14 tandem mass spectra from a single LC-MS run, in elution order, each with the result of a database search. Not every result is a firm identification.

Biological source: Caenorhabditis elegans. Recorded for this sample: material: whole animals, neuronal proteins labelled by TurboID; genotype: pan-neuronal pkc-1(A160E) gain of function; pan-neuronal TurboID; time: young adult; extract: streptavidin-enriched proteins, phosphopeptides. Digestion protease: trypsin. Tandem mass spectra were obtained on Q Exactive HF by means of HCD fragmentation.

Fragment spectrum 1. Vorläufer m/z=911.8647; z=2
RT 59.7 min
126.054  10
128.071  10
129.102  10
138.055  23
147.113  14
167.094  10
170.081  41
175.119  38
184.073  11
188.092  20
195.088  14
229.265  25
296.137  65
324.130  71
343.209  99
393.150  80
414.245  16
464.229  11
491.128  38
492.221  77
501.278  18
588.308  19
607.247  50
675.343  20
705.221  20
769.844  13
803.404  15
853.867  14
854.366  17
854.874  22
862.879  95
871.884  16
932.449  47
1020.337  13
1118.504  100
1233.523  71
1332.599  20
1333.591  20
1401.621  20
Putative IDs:
1. (ac)-SGHS(ph)VDGEEQSSSAPAR - 99%
Calculated monoisotopic mass: 1821.7167 Da | Bonds covered: 12 of 16 | Order not fixed by the main ion series: S1-H3, G7-E8, P15-A16
Interpreted peaks: 167.094 (GH-CO internal); 175.119 (y1); 195.088 (GH internal); 296.137 (a3); 324.130 (b3); 343.209 (y3); 393.150 (b4-H3PO4); 414.245 (y4); 491.128 (b4); 492.221 (b5-H3PO4); 501.278 (y5); 588.308 (y6); 607.247 (b6-H3PO4); 675.343 (y7); 705.221 (b6); 769.844 (y15-H3PO4²⁺); 803.404 (y8); 862.879 (precursor-H3PO4²⁺); 932.449 (y9); 1020.337 (b9); 1118.504 (y11); 1233.523 (y12); 1332.599 (y13); 1401.621 (y14-H3PO4)

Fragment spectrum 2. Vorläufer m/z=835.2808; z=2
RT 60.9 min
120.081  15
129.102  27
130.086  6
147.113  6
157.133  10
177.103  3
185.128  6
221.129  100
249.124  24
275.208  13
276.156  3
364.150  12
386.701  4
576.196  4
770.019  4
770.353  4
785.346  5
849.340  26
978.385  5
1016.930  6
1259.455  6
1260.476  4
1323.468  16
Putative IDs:
1. TFDDDEGS(ph)GENM(ox)EK - 90%
Calculated monoisotopic mass: 1668.5498 Da | Bonds covered: 4 of 13 | Order not fixed by the main ion series: T1-F2, D4-M12
Interpreted peaks: 120.081 (immonium F); 129.102 (y1-H2O); 130.086 (y1-NH3); 147.113 (y1); 221.129 (a2); 249.124 (b2); 276.156 (y2); 364.150 (b3); 576.196 (b5-H2O); 849.340 (y8-H3PO4); 978.385 (y9-H3PO4); 1323.468 (y12-H3PO4)

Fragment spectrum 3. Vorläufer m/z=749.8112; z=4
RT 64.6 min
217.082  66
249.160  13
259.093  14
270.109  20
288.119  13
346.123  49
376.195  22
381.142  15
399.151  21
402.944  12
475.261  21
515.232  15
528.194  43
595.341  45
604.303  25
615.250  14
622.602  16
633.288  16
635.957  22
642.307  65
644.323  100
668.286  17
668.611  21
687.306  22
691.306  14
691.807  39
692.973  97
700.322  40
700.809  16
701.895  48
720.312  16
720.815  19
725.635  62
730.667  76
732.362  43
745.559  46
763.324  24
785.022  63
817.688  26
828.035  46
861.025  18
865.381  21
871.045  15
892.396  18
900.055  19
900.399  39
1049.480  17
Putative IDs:
1. EASEEYIGDHSRPNSAS(ph)GHC(cam)QEVSNR - 30%
2. EASEEYIGDHSRPNS(ph)ASGHC(cam)QEVSNR - 20%
3. EASEEYIGDHS(ph)RPNSASGHC(cam)QEVSNR - 20%
4. EAS(ph)EEYIGDHSRPNSASGHC(cam)QEVSNR - 10%
Interpreted peaks (first sequence): 270.109 (b3-H2O); 288.119 (b3); 346.123 (SEE internal); 376.195 (y3); 399.151 (b4-H2O); 475.261 (y4); 515.232 (y8²⁺); 528.194 (b5-H2O); 604.303 (y5); 622.602 (y16³⁺); 668.286 (y17³⁺); 725.635 (y19³⁺); 732.362 (y6); 745.559 (precursor-NH3⁴⁺); 763.324 (y20³⁺); 817.688 (y21³⁺); 892.396 (y7)

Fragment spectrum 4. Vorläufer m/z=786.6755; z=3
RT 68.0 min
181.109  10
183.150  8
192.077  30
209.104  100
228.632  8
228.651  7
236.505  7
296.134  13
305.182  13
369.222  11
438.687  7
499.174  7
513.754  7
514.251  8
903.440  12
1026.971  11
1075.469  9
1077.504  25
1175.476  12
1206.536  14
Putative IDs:
1. AHSTNSKDNVESSAS(ph)DTLESAK - 40%
2. AHSTNSKDNVESSASDT(ph)LESAK - 25%
3. AHSTNSKDNVESS(ph)ASDTLESAK - 10%
4. AHSTNSKDNVES(ph)SASDTLESAK - 5%
Interpreted peaks (first sequence): 181.109 (a2); 209.104 (b2); 296.134 (b3); 305.182 (y3); 903.440 (y9-H3PO4); 1075.469 (y20²⁺); 1077.504 (y11-H3PO4); 1175.476 (y11); 1206.536 (y12-H3PO4)

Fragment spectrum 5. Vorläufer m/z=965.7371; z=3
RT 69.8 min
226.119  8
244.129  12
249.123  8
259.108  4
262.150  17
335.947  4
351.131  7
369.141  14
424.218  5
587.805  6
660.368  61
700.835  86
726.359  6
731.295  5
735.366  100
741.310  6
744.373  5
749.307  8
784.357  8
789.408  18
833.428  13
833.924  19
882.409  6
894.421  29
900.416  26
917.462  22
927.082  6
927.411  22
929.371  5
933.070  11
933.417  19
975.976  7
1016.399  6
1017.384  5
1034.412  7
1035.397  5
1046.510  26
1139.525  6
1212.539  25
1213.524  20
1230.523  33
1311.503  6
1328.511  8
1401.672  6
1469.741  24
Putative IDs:
1. EFDKNDSES(ph)PVPS(ph)EKEQEPTTVSR - 70%
2. EFDKNDS(ph)ESPVPS(ph)EKEQEPTTVSR - 20%
Interpreted peaks (first sequence): 244.129 (DK internal); 249.123 (a2); 259.108 (b2-H2O); 262.150 (y2); 587.805 (y10²⁺); 660.368 (y6); 731.295 (b6-H2O); 735.366 (y13-H3PO4²⁺); 749.307 (b6); 784.357 (y13²⁺); 789.408 (y7); 833.428 (y15-H3PO4²⁺); 833.924 (y15-H3PO4²⁺ isotope); 882.409 (y15²⁺); 917.462 (y8); 933.070 (precursor-H3PO4³⁺); 1034.412 (b9-H3PO4); 1046.510 (y9); 1230.523 (b11-H3PO4); 1328.511 (b11); 1469.741 (y13-H3PO4)

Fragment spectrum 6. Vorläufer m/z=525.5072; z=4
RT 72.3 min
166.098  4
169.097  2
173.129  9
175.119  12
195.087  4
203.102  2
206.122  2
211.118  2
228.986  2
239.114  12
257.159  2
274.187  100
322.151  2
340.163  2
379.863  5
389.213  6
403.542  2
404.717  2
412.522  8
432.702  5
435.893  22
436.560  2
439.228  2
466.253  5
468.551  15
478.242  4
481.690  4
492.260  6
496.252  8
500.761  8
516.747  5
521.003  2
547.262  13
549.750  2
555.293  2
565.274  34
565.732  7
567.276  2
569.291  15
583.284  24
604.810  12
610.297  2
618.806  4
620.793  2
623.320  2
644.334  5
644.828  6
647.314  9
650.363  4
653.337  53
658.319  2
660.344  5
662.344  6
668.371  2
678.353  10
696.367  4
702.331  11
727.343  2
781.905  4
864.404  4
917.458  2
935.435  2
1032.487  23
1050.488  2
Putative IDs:
1. HTTVGSIPAHS(ph)TGRLDDVR - 90%
2. HTTVGSIPAHST(ph)GRLDDVR - 5%
Calculated monoisotopic mass: 2097.9957 Da | Bonds covered: 12 of 18 | Order not fixed by the main ion series: H1-T2, P8-A9, T12-D16
Interpreted peaks (first sequence): 169.097 (PA internal); 175.119 (y1); 203.102 (TT internal); 211.118 (a2); 239.114 (b2); 257.159 (y2-NH3); 274.187 (y2); 322.151 (b3-H2O); 340.163 (b3); 389.213 (y3); 412.522 (y10³⁺); 439.228 (b4); 466.253 (y8²⁺); 468.551 (y12³⁺); 478.242 (b5-H2O); 492.260 (b10-H2O²⁺); 496.252 (b5); 500.761 (y9-H3PO4²⁺); 521.003 (precursor-H2O⁴⁺); 549.750 (y9²⁺); 555.293 (a6); 565.274 (b6-H2O); 569.291 (y10-H3PO4²⁺); 583.284 (b6); 604.810 (y11-H3PO4²⁺); 653.337 (y12-H3PO4²⁺); 668.371 (a7); 678.353 (b7-H2O); 696.367 (b7); 702.331 (y12²⁺); 781.905 (y15-H3PO4²⁺)

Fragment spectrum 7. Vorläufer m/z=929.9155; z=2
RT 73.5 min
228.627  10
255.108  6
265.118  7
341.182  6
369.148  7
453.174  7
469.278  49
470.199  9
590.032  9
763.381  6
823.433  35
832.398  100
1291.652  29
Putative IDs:
1. S(ph)ANNTPELEPGAEPPQK - 65%
2. SANNT(ph)PELEPGAEPPQK - 25%
Interpreted peaks (first sequence): 255.108 (b3-H3PO4); 369.148 (b4-H3PO4); 469.278 (y4); 470.199 (b5-H3PO4); 823.433 (y8); 1291.652 (y12)

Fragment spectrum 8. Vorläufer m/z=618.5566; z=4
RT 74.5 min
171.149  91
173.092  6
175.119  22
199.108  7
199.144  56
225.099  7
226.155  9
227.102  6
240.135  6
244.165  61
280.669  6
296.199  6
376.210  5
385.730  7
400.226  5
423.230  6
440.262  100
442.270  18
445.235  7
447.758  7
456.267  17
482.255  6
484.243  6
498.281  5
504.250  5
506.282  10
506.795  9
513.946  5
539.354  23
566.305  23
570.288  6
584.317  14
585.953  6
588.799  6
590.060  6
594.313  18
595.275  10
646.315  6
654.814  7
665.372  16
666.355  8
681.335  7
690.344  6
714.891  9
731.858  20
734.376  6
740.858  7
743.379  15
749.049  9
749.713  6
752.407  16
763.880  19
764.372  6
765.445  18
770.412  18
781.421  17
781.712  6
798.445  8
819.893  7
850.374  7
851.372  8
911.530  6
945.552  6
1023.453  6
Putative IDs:
1. KDSRPTLITANTADHSVGS(ph)PPAR - 80%
2. KDSRPTLITANTADHS(ph)VGSPPAR - 15%
Interpreted peaks (first sequence): 175.119 (y1); 227.102 (b2-NH3); 423.230 (y4-NH3); 440.262 (y4); 445.235 (y9-H3PO4²⁺); 447.758 (b8-NH3²⁺); 456.267 (b8²⁺); 498.281 (b9-NH3²⁺); 506.795 (b9²⁺); 566.305 (b5-H2O); 570.288 (b16³⁺); 584.317 (b5); 588.799 (y12-H3PO4²⁺); 665.372 (y7-H3PO4); 681.335 (y14-H3PO4²⁺); 731.858 (y15-H3PO4²⁺); 734.376 (b14-NH3²⁺); 743.379 (y21³⁺); 752.407 (y8-H3PO4); 781.421 (b7-NH3); 781.712 (y22³⁺); 798.445 (b7); 850.374 (y8); 911.530 (b8)

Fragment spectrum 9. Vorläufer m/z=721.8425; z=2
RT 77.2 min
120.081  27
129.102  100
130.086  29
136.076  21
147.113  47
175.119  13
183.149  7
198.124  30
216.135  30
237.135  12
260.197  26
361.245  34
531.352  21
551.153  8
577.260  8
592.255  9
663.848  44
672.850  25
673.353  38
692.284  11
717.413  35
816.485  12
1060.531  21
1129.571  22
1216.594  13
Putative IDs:
1. KSS(ph)EDVGEGITLK - 90%
2. KS(ph)SEDVGEGITLK - 5%
Calculated monoisotopic mass: 1441.6702 Da | Bonds covered: 7 of 12 | Order not fixed by the main ion series: K1-S2, S3-D5, G7-E8, G9-I10
Interpreted peaks (first sequence): 129.102 (y1-H2O); 130.086 (y1-NH3); 147.113 (y1); 198.124 (b2-H2O); 216.135 (b2); 260.197 (y2); 361.245 (y3); 531.352 (y5); 672.850 (precursor-H3PO4²⁺); 673.353 (precursor-H3PO4²⁺ isotope); 717.413 (y7); 816.485 (y8); 1129.571 (y11-H3PO4)

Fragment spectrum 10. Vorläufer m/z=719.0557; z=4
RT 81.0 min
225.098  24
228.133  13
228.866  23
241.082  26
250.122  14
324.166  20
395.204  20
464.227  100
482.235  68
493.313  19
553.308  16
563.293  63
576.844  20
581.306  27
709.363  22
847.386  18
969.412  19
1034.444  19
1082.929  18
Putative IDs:
1. HSVASVQEEDDDDDEKS(ph)ELGDFAKK - 90%
Calculated monoisotopic mass: 2872.1924 Da | Bonds covered: 7 of 24 | Order not fixed by the main ion series: H1-S2, E8-D21, F22-K25
Interpreted peaks: 225.098 (b2); 228.133 (VQ internal); 324.166 (b3); 395.204 (b4); 464.227 (b5-H2O); 482.235 (b5); 493.313 (y4); 553.308 (a6); 563.293 (b6-H2O); 581.306 (b6); 709.363 (b7); 847.386 (y15-H3PO4²⁺); 969.412 (y17-H3PO4²⁺); 1082.929 (y18²⁺)

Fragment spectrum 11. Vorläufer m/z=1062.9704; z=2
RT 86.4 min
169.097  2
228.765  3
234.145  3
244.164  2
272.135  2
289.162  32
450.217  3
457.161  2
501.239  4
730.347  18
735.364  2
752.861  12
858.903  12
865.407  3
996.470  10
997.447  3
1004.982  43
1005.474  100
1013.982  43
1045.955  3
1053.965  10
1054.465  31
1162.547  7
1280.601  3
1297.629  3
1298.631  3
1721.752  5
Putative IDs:
1. QIS(ph)PDRADAFVDQTPDNR - 90%
Calculated monoisotopic mass: 2123.9273 Da | Bonds covered: 7 of 17 | Order not fixed by the main ion series: Q1-S3, P4-D5, R6-D8, A9-D12, Q13-T14, N17-R18
Interpreted peaks: 272.135 (y2-NH3); 289.162 (y2); 501.239 (y4); 730.347 (y6); 752.861 (y13²⁺); 858.903 (y15²⁺); 1013.982 (precursor-H3PO4²⁺); 1053.965 (precursor-H2O²⁺); 1054.465 (precursor-NH3²⁺); 1162.547 (y10); 1721.752 (b15)

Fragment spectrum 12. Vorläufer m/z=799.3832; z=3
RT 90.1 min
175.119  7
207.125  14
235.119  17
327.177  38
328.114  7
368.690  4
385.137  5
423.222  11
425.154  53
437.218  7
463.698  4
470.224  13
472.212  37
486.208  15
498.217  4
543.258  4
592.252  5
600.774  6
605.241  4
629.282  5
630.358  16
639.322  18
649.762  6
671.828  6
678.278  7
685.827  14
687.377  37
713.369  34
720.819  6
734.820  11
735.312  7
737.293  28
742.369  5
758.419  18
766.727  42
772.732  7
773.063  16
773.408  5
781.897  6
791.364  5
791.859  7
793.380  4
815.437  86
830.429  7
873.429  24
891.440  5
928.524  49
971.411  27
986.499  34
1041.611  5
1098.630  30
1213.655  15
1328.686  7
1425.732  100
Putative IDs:
1. SRT(ph)PTNPHPDDGLLGAGPSSALR - 90%
2. S(ph)RTPTNPHPDDGLLGAGPSSALR - 5%
Calculated monoisotopic mass: 2395.1282 Da | Bonds covered: 14 of 22 | Order not fixed by the main ion series: S1-T3, P4-N6, P18-L22
Interpreted peaks (first sequence): 175.119 (y1); 207.125 (PH-CO internal); 235.119 (PH internal); 327.177 (b3-H3PO4); 328.114 (PDD internal); 368.690 (b7-H3PO4²⁺); 385.137 (PDDG internal); 425.154 (b3); 437.218 (b8-H3PO4²⁺); 486.208 (b8²⁺); 498.217 (PDDGL internal); 543.258 (b10-H3PO4²⁺); 592.252 (b10²⁺); 600.774 (b11-H3PO4²⁺); 605.241 (b5-H2O); 629.282 (b12-H3PO4²⁺); 630.358 (y6); 639.322 (b6-H3PO4); 649.762 (b11²⁺); 678.278 (b12²⁺); 685.827 (b13-H3PO4²⁺); 687.377 (y7); 713.369 (y15²⁺); 734.820 (b13²⁺); 737.293 (b6); 742.369 (b14-H3PO4²⁺); 758.419 (y8); 766.727 (precursor-H3PO4³⁺); 781.897 (y16²⁺); 791.364 (b14²⁺); 791.859 (b14²⁺ isotope); 793.380 (precursor-H2O³⁺); 815.437 (y9); 830.429 (y17²⁺); 873.429 (b8-H3PO4); 928.524 (y10); 971.411 (b8); 986.499 (y20²⁺); 1041.611 (y11); 1098.630 (y12); 1213.655 (y13); 1328.686 (y14); 1425.732 (y15)

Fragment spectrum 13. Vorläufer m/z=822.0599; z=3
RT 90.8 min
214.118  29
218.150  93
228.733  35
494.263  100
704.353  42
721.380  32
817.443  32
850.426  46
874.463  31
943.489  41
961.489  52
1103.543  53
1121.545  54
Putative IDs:
1. KTQSTASLGSVNATS(ph)TENIEFAK - 55%
2. KTQSTASLGSVNAT(ph)STENIEFAK - 30%
Interpreted peaks (first sequence): 214.118 (b4-H2O²⁺); 218.150 (y2); 494.263 (y4); 704.353 (b7); 721.380 (y6); 817.443 (b8); 850.426 (y7); 874.463 (b9); 943.489 (b10-H2O); 961.489 (b10); 1121.545 (y10-H3PO4)

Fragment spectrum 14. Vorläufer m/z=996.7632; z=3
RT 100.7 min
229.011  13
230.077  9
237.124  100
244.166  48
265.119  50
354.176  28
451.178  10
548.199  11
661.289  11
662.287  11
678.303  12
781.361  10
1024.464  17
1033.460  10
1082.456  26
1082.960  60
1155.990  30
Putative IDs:
1. TYADNLFPQQVAEQHEEQMSSGSS(ph)PK - 35%
2. TYADNLFPQQVAEQHEEQMS(ph)SGSSPK - 10%
3. TYADNLFPQQVAEQHEEQMSS(ph)GSSPK - 10%
4. TYADNLFPQQVAEQHEEQMSSGS(ph)SPK - 5%
Interpreted peaks (first sequence): 230.077 (DN internal); 237.124 (a2); 244.166 (y2); 265.119 (b2); 354.176 (PQQ internal); 451.178 (b4); 548.199 (b5-NH3); 661.289 (b6-NH3); 678.303 (b6); 1033.460 (b9-NH3); 1082.456 (y19²⁺); 1082.960 (y19²⁺ isotope); 1155.990 (y20²⁺)